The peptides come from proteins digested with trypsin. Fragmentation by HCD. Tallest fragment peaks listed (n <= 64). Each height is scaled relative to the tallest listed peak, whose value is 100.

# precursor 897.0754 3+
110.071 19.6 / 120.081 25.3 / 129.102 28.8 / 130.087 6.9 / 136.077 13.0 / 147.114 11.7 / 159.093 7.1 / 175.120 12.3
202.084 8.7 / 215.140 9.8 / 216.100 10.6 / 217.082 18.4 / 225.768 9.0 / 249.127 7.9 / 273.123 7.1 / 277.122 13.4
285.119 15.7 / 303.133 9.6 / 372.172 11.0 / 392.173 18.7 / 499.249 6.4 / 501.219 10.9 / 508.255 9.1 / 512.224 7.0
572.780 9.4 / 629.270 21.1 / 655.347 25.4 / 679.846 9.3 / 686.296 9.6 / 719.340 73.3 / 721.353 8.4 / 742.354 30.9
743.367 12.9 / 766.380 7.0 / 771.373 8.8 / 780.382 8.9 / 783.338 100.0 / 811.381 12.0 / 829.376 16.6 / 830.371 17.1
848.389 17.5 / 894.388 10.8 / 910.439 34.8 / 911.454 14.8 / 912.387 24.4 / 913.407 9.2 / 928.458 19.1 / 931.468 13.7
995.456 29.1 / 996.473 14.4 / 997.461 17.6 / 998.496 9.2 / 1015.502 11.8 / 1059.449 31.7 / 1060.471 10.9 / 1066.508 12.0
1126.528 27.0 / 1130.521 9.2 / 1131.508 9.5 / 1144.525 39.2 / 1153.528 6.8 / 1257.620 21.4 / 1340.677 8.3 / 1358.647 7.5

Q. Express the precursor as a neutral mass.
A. 2688.204 Da, found by subtracting 1.00728 from the m/z and multiplying the difference by 3.

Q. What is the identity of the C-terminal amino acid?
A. Residue: lysine (K).

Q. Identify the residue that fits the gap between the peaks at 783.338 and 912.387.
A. For a gap of 129.049, the match is glutamate (E), with residue mass 129.043.

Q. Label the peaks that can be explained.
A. 147.114: y1, 512.224: y4, 686.296: y6, 783.338: y7, 392.173: y7²⁺, 912.387: y8, 1059.449: y9, 372.172: b3, 501.219: b4, 629.270: b5, 742.354: b6, 829.376: b7, 928.458: b8, 1015.502: b9, 508.255: b9²⁺, 1144.525: b10, 572.780: b10²⁺, 1257.620: b11, 1358.647: b12, 679.846: b12²⁺, 780.382: b14²⁺, 129.102: y1-H2O, 130.087: y1-NH3, 719.340: y7-CH4SO, 848.389: y8-CH4SO, 894.388: y8-H2O, 995.456: y9-CH4SO, 1153.528: y11-CH4SO, 811.381: b7-H2O, 910.439: b8-H2O, 997.461: b9-H2O, 499.249: b9-H2O²⁺, 1126.528: b10-H2O, 1340.677: b12-H2O, 771.373: b14-H2O²⁺, 202.084: int NS, 215.140: int IT, 216.100: int TN, 217.082: int SE, 249.127: int FE-CO, 273.123: int NSA, 277.122: int FE, 285.119: int TNS-H2O, 303.133: int TNS, 110.071: Imm-H, 120.081: Imm-F, 136.077: Imm-Y

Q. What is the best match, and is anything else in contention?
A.
  AYHEQLSVSEITNSAFEPSSM(ox)M(ox)AK (confident)

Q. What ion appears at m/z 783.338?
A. What appears at m/z 783.338 is y7, namely the last 7 residues (PSSMMAK), charge 1+.

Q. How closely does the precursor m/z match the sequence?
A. Since the calculated m/z is 897.0755, the error works out to -0.1 ppm.

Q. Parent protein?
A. Tubulin alpha chain (CFC21_067870, A0A9R1KVH7), residues 281 to 304 (other genes whose proteins hold it: 2).